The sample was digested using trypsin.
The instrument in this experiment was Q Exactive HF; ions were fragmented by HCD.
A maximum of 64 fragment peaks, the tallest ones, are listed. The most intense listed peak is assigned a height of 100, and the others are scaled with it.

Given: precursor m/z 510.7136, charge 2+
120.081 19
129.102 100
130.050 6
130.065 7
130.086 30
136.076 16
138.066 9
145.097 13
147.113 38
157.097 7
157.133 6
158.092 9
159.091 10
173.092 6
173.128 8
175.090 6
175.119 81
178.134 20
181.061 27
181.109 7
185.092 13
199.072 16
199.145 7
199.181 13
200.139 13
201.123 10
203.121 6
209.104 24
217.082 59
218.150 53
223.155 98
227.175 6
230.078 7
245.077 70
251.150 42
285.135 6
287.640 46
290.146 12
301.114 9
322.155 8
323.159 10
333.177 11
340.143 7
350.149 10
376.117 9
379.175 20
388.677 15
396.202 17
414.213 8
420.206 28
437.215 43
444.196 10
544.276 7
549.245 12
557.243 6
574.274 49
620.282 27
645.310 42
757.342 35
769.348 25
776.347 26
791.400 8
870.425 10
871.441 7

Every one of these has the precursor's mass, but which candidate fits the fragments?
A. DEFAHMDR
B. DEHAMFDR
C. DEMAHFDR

C: DEMAHFDR.

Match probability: 99%
Assigned peaks: y1 at 175.119 | y2 at 290.146 | y3 at 437.215 | y4 at 574.274 | y4^2 at 287.640 | y5 at 645.310 | y5^2 at 323.159 | y6 at 776.347 | y6^2 at 388.677 | b2 at 245.077 | b3 at 376.117 | y1-NH3 at 158.092 | y4-NH3 at 557.243 | y7-H2O^2 at 444.196 | a2 at 217.082 | int. MAH at 340.143 | Imm-F at 120.081